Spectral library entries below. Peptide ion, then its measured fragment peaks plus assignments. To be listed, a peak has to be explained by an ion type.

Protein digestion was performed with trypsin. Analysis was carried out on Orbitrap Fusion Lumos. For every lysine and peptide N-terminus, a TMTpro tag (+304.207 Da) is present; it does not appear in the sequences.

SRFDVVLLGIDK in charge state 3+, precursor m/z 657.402
305.214	126	cleaved tag
405.725	965	b4++
451.320	599	y1+
455.259	292	b5++
496.279	56	b6-NH3++
504.793	527	b6++
561.335	999	b7++
566.347	656	y2+
617.877	433	b8++
646.388	524	b9++
679.432	186	y3+
702.931	91	b10++
736.452	807	y4+
760.442	269	b11++
793.415	215	b4-NH3+
810.441	228	b4+
849.535	280	y5+
892.488	136	b5-NH3+
991.557	122	b6-NH3+
1008.579	273	b6+
1093.665	181	a7+
1104.638	57	b7-NH3+
1121.661	315	b7+
1160.760	71	y8+
1206.758	132	a8+
1234.747	147	b8+
1291.771	233	b9+
1376.862	164	a10+
1404.852	72	b10+
1519.881	154	b11+
P(correct): 99%

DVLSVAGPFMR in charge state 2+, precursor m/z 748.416
175.118	254	y1+
289.131	100	y2-NH3+
305.213	91	cleaved tag
420.241	524	b1+
519.310	220	b2+
533.251	157	y4-NH3+
550.279	90	y4+
590.273	177	y5-NH3+
607.300	172	y5+
632.395	156	b3+
661.311	65	y6-NH3+
678.335	167	y6+
719.433	131	b4+
739.413	126	p-H2O++
777.404	117	y7+
800.484	140	b5-H2O+
818.490	174	b5+
864.438	236	y8+
889.528	197	b6+
946.552	318	b7+
977.523	229	y9+
1076.589	999	y10+
1190.674	66	b9+
P(correct): 99%

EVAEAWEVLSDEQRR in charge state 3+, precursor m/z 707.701
159.092	737	Imm-W
230.143	204	y3++
294.664	409	y4++
305.214	140	cleaved tag
533.326	260	b2+
588.321	351	y4+
604.361	341	b3+
694.850	206	y11++
695.351	210	y11++ isotope
733.405	609	b4+
773.353	436	y6-NH3+
804.441	999	b5+
844.418	350	y14++
886.434	367	y7-NH3+
1002.530	177	y8+
1114.558	333	y9-NH3+
1300.629	175	y10-NH3+
P(correct): 99%

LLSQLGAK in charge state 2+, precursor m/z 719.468
305.214	349	cleaved tag
390.303	347	a1+
418.299	999	b1+
451.320	531	y1+
503.388	66	a2+
522.357	253	y2+
531.383	572	b2+
579.379	956	y3+
590.420	38	a3+
600.402	39	b3-H2O+
618.415	363	b3+
692.463	488	y4+
710.464	113	p-H2O++
710.955	113	p-NH3++
728.463	197	b4-H2O+
746.474	589	b4+
803.495	119	y5-NH3+
820.521	172	y5+
831.565	107	a5+
841.547	28	b5-H2O+
859.558	469	b5+
907.553	537	y6+
916.579	276	b6+
959.627	48	a7+
987.615	347	b7+
1020.636	466	y7+
P(correct): 99%